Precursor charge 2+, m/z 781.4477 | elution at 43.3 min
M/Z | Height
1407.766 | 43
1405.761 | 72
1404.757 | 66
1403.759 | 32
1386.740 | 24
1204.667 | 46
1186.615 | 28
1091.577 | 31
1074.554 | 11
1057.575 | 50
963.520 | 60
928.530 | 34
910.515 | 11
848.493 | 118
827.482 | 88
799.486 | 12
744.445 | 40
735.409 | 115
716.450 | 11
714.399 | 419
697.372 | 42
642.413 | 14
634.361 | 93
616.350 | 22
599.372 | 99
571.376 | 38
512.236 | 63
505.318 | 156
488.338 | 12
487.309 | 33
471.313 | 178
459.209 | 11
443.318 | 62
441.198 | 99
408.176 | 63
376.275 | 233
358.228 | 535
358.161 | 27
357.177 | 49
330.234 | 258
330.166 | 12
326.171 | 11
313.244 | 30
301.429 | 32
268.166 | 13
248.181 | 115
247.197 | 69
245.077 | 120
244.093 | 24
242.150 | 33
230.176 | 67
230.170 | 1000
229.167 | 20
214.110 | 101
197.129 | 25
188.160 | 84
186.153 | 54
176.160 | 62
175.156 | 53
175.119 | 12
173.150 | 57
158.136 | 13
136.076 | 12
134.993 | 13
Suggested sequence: [+229.1629]-QLQDLTEEK[+229.1629] [0.99]
PTMs: a TMT 6/10/11-plex tag on the N-terminus and a TMT 6/10/11-plex tag on K9
Molecular formula: C62[13C]8H118N14[15N]2O23
Explained intensity: 72%
Species: Mus musculus
Observed mass: 1560.881 Da
Order not shown by the fragments: none
Explained peaks: 230.170 = tag ion | 358.228 = b1 | 714.399 = b4 | 330.234 = a1 | 376.275 = y1 | 471.313 = b2 | 505.318 = y2 | 848.493 = y5 | 735.409 = y4 | 599.372 = b3 | 634.361 = y3 | 827.482 = b5 | 443.318 = a2 | 963.520 = y6 | 1057.575 = b7 | 357.177 = internal LQD | 1204.667 = y8 | 697.372 = b4-NH3 | 571.376 = a3 | 928.530 = b6 | 242.150 = internal LQ | 487.309 = y2-H2O | 1091.577 = y7 | 1186.615 = b8 | 244.093 = internal QD | 616.350 = y3-H2O | 799.486 = a5 | 330.166 = internal DLT | 910.515 = b6-H2O | 1074.554 = y7-NH3 | 459.209 = internal DLTE

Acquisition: The analysed material came from Mus musculus. Proteins were cut into peptides with trypsin. MS/MS on Q Exactive HF, fragmentation by HCD.